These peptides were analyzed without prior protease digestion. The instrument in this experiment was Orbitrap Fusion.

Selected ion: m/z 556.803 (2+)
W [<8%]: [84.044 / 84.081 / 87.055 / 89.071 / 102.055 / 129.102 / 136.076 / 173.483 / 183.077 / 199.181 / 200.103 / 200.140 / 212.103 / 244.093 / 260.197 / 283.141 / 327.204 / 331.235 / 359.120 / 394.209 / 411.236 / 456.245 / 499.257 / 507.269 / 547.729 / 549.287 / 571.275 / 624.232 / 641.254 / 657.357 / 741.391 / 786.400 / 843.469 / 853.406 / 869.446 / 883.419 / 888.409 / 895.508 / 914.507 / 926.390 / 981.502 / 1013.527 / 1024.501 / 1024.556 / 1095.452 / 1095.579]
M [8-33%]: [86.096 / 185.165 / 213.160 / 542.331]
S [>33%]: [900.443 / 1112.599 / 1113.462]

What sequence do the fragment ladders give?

From precursor m/z 556.803 and charge 2+, the neutral mass comes to 1111.591 Da.

Reading the y ions from the C-terminus, with water plus a proton (19.018) as the start:
y2 260.197: +241.179 = maybe K + L/I; order not shown
y3 331.235: +71.038 = A
y5 542.331: +211.096 = maybe N + P; order not shown
y6 657.357: +115.026 = D
y7 786.400: +129.043 = E
y8 900.443: +114.043 = N
y9 1013.527: +113.084 = L/I
Delta mass, final y ion to intact peptide (MH+): 99.07 = V

Starting from a proton (1.007), the b series reads from the N-terminus:
b2 213.160: +212.153 = maybe L/I + V; order not shown
b3 327.204: +114.044 = N
b4 456.245: +129.041 = E
b5 571.275: +115.030 = D
b? 853.406: +282.131 = an unread stretch
b? 981.502: +128.096 = K
The gap from the last b ion to the whole peptide (MH+, less water) is 113.09, which corresponds to L/I

That gives VLNED<211.096>AKL; these steps do not settle the rest. Any L could be I.

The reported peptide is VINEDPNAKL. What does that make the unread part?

211.096: PN, 211.096 by calculation
Total: 1111.587 Da calculated, 1111.591 Da from the precursor.

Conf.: almost certain
Labelled peaks: 84.044: immonium E-H2O; 84.081: immonium K-NH3; 86.096: immonium L/I; 87.055: immonium N; 102.055: immonium E; 185.165: a2; 200.140: int. AK; 212.103: int. PN; 213.160: b2; 244.093: int. NE; 260.197: y2; 283.141: int. PNA; 327.204: b3; 331.235: y3; 359.120: int. NED; 411.236: int. PNAK; 456.245: b4; 507.269: y9^2+; 542.331: y5; 571.275: b5; 657.357: y6; 786.400: y7; 853.406: b8; 883.419: y8-NH3; 900.443: y8; 981.502: b9; 1013.527: y9; 1112.599: parent